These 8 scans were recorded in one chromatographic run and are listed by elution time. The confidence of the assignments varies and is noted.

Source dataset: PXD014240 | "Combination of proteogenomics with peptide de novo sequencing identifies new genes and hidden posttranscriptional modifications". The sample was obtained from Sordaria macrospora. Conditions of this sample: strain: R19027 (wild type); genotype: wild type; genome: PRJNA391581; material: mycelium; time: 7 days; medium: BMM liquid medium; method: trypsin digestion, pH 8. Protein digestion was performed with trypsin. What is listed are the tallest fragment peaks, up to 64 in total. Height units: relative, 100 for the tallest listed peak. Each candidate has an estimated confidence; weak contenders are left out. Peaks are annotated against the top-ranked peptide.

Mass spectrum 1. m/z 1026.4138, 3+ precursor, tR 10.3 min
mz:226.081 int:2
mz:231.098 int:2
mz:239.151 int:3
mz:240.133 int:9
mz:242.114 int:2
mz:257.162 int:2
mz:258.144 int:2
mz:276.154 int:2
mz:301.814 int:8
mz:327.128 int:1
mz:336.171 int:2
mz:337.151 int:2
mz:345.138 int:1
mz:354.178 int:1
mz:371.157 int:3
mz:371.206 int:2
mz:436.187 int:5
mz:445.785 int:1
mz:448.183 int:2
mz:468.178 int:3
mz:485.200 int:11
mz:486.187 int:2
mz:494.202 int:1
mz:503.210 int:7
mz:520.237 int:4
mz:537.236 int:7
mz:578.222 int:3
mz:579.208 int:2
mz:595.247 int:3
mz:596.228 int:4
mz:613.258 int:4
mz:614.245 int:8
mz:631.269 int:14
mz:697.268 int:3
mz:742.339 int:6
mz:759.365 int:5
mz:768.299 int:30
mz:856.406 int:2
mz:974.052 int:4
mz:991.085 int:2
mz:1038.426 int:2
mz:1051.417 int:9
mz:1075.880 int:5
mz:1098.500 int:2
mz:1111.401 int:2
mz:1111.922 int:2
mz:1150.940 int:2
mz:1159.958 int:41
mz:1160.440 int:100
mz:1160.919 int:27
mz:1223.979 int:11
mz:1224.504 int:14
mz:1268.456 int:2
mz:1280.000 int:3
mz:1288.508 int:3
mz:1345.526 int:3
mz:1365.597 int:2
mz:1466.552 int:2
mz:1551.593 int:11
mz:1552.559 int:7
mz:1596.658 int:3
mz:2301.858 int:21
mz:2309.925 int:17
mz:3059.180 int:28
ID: no peptide assigned
Precursor neutral mass: 3076.220 Da

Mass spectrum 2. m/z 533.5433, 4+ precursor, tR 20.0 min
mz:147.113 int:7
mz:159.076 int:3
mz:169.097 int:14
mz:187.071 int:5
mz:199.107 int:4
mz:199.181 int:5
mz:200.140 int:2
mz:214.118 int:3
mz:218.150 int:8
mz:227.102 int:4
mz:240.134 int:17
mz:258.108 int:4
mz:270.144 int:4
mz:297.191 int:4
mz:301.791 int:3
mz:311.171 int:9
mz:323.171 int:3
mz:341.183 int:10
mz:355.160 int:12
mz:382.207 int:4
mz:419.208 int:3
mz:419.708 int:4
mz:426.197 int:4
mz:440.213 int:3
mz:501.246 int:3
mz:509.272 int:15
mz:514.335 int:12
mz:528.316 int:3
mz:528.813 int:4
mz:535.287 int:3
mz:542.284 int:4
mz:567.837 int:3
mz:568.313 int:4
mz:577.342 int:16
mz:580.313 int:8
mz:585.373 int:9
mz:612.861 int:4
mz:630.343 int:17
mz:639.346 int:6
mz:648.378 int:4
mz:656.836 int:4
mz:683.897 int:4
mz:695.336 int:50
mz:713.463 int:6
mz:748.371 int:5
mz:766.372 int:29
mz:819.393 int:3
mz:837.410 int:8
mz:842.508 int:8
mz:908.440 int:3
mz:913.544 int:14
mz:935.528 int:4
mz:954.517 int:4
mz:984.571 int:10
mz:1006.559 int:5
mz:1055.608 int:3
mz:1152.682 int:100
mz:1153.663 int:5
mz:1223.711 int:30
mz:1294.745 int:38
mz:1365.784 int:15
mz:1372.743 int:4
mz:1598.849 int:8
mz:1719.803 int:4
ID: unassigned
Precursor neutral mass: 2130.144 Da

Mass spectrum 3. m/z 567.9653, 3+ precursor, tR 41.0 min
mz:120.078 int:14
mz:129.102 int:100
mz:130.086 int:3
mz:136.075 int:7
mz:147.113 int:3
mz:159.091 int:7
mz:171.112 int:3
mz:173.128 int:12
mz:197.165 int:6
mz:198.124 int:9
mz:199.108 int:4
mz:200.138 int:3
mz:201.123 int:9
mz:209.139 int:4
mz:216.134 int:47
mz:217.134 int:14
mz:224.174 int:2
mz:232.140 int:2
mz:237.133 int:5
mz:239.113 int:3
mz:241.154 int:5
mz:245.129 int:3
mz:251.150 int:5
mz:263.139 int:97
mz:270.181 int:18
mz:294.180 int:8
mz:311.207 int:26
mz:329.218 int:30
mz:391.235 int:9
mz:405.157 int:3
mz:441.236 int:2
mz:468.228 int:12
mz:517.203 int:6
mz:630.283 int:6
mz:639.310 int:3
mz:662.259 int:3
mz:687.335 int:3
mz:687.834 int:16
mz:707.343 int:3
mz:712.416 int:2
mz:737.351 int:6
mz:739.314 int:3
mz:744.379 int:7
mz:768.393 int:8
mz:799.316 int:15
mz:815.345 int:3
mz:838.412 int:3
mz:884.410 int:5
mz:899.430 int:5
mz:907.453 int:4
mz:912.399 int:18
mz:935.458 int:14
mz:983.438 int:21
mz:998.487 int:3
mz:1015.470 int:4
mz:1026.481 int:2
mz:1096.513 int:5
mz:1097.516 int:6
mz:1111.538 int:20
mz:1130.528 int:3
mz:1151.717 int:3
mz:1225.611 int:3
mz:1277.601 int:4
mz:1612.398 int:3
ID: no reliable match
Precursor neutral mass: 1700.874 Da

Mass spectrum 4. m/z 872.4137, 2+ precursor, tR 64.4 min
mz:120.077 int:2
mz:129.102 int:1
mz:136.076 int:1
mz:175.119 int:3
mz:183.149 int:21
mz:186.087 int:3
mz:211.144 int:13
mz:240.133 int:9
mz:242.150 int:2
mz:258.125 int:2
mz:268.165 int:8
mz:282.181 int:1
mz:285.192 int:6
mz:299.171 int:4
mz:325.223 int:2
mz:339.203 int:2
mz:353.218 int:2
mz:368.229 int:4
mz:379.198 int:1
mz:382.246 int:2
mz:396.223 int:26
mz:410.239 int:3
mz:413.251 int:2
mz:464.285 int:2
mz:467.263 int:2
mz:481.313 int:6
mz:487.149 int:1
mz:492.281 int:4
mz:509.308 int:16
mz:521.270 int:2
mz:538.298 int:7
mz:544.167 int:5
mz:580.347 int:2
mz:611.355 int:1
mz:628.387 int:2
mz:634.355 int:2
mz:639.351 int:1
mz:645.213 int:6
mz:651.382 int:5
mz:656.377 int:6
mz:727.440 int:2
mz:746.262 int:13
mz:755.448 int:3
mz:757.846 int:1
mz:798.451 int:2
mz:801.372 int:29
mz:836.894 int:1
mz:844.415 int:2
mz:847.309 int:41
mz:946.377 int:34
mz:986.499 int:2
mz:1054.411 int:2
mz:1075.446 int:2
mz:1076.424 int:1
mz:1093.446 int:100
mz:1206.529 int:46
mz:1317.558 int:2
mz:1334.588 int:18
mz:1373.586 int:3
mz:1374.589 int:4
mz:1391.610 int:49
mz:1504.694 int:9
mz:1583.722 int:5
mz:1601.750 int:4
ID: no reliable match
Precursor neutral mass: 1742.813 Da

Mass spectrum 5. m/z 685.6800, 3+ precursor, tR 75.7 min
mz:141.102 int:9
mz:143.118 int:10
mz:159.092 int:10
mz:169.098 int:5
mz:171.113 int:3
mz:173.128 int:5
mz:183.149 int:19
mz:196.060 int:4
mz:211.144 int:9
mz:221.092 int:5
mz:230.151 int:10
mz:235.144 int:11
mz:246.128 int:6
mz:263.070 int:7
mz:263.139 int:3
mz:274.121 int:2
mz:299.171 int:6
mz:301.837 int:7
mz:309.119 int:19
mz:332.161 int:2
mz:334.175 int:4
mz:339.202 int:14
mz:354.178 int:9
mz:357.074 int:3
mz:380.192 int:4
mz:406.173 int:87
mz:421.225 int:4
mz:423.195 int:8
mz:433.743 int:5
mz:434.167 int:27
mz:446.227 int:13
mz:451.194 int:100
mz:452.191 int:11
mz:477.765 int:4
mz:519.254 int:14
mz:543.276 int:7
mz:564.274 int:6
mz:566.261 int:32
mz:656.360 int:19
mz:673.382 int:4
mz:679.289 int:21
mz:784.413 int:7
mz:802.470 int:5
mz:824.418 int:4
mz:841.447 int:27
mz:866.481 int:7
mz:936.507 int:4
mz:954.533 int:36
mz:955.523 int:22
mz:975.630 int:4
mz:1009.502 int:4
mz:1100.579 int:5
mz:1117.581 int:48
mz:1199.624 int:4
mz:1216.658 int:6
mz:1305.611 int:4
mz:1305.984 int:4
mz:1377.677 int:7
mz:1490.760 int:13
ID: not identified
Precursor neutral mass: 2054.018 Da

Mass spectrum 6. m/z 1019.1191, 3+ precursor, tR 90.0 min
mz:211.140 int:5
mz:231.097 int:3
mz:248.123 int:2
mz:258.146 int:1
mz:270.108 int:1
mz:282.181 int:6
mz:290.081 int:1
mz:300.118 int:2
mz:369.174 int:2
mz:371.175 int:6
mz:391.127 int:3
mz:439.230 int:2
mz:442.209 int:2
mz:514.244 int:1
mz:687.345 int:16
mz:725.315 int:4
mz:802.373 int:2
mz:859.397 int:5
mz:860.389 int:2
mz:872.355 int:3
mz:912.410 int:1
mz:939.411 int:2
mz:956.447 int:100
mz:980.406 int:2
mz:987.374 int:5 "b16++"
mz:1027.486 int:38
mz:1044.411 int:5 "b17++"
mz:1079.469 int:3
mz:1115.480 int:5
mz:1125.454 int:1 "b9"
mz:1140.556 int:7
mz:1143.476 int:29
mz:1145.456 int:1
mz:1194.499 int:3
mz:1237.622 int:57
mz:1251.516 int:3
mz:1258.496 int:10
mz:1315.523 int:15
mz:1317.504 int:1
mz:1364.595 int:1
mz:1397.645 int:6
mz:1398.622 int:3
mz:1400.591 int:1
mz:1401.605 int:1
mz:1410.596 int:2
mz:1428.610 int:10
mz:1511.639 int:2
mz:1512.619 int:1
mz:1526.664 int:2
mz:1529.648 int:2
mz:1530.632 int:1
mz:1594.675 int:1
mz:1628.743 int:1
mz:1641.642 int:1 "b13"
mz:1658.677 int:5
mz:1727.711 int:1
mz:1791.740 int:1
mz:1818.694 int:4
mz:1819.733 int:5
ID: [Acetyl]-HYDHHGAHQC[Carbamidomethyl]C[Carbamidomethyl]PVNSMNKFTNFRR
Match probability: 0.30
Runners-up: another sequence or form (prob. 0.70)
Precursor neutral mass: 3054.335 Da
Likely also present: QLESFHMDGVNGITEC[Carbamidomethyl]PIAPGDTFTYR, charge 3, m/z 1019.14; its peaks: y3 439.230; y5 687.345; y6 802.373; y7 859.397; y8 956.447; y9 1027.486; y11 1237.622; y12 1397.645

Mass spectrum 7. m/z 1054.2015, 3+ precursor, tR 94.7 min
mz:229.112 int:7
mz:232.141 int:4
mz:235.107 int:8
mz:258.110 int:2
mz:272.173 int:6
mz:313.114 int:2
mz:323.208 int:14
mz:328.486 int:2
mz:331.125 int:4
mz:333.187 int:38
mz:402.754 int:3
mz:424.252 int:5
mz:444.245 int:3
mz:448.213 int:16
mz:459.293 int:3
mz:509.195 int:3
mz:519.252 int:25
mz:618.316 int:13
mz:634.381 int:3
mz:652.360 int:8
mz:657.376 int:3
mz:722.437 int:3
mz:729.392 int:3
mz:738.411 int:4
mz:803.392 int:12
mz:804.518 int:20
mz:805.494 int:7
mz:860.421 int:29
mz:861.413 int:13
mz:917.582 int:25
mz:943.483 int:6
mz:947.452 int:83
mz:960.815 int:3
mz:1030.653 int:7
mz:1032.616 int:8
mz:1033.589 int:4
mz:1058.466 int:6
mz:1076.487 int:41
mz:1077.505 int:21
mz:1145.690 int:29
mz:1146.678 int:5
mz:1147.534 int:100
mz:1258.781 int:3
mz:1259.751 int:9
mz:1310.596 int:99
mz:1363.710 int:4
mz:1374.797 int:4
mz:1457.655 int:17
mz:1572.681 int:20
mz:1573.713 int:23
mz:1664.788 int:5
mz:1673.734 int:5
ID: unknown
Precursor neutral mass: 3159.583 Da
A peptide near this m/z would explain some peaks: DLPPKTPLGLLLDNTNFYAESGGQVADTGR, charge 3, m/z 1053.87; its peaks: y2 232.141; y3 333.187; y4 448.213; y5 519.252; y6 618.316; y9 860.421; y10 947.452; b10 1032.616; b11 1145.690; y12 1147.534; b12 1258.781; y13 1310.596

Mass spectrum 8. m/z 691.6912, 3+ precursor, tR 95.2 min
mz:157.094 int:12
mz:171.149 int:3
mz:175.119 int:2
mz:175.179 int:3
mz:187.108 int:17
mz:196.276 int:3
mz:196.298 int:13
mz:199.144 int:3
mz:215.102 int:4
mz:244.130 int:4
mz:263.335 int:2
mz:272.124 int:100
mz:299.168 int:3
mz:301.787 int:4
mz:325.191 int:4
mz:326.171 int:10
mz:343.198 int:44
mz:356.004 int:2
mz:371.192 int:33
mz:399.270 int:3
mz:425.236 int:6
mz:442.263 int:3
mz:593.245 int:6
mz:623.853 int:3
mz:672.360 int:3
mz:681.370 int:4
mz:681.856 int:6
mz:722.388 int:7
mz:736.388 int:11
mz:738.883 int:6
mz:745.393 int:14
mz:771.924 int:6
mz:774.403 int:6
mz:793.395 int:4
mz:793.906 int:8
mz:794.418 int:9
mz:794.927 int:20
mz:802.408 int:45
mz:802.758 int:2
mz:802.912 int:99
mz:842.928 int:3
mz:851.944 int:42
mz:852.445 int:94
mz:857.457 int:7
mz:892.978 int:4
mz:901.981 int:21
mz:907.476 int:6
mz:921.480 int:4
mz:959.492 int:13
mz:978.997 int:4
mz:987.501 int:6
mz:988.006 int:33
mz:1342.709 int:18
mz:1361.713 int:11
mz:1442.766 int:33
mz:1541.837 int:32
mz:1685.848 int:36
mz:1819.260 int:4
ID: none found
Precursor neutral mass: 2072.052 Da